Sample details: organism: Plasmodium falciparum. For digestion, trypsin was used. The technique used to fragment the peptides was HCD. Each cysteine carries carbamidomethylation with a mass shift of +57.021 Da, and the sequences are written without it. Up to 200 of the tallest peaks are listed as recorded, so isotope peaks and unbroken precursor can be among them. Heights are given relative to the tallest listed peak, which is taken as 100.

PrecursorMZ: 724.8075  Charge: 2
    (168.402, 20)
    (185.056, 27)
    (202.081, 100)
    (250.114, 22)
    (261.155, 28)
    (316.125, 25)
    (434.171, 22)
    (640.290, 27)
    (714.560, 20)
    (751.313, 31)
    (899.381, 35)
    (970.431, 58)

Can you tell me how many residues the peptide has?
Number of residues: 12.

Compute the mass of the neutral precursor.
1447.600 Da, from (m/z − 1.00728) × 2.

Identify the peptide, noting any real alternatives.
SNNYAMQSYENK
Estimated probability: 0.99

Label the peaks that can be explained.
261.155 → y2
640.290 → y5
899.381 → y7
970.431 → y8
202.081 → b2
316.125 → b3
751.313 → y6-NH3
185.056 → b2-NH3